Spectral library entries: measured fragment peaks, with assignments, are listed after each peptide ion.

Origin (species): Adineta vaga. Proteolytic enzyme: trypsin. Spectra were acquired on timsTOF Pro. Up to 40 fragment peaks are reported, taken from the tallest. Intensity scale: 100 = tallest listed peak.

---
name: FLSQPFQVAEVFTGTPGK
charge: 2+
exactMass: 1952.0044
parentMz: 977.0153
peakList:
  233.165: 49.2  # a2
  261.160: 35.6  # b2
  301.188: 58.2  # y3
  348.193: 55.9  # b3
  365.221: 15.6
  373.184: 20.9
  402.234: 22.0  # y4
  419.228: 21.6
  458.243: 44.7  # b4-H2O
  476.250: 48.4  # b4
  487.237: 24.2
  532.313: 33.4
  560.304: 14.9  # y6
  565.296: 14.2
  582.302: 17.0
  617.828: 15.8
  672.332: 19.3  # internal-PFQVAE
  686.352: 16.5
  707.372: 61.8  # y7
  720.373: 18.9  # b6
  739.393: 69.5  # y14++
  794.414: 22.9  # y15-H2O++
  803.413: 32.7  # y15++
  806.437: 26.3  # y8
  838.420: 17.9  # y16-NH3++
  847.434: 20.2
  849.436: 22.8
  898.488: 21.7
  935.482: 51.9  # y9
  947.504: 28.8  # b8
  968.004: 18.3  # p-H2O++
  968.505: 28.2  # p-NH3++
  1006.523: 100.0  # y10
  1018.539: 14.4  # b9
  1076.529: 17.2
  1105.587: 18.7  # y11
  1106.589: 31.0
  1190.621: 14.6
  1246.658: 21.2  # b11
  1477.771: 46.4  # y14
How sure: firm, 99%